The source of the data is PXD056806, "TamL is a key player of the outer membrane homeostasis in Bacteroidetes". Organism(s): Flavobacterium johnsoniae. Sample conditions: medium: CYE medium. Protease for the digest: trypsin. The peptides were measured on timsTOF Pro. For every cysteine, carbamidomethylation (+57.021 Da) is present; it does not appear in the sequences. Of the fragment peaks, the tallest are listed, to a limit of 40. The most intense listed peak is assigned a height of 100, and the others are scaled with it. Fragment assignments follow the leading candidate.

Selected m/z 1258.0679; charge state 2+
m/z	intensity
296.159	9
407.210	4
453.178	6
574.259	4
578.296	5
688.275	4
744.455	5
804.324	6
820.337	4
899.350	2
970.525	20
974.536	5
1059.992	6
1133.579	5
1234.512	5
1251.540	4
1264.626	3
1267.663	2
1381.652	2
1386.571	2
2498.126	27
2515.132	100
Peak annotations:
ion	m/z
y9	970.525
y10 +Y	1133.579
y11 +M	1264.626
b5	574.259
b7 +MD	820.337
b11	1251.540
b6-NH3	688.275
b11-NH3	1234.512
prec	2515.132
Shortlist:
1. MSLNQMDMNSVMYPEITGPQTK | uncertain
Observed mass: 2514.121 Da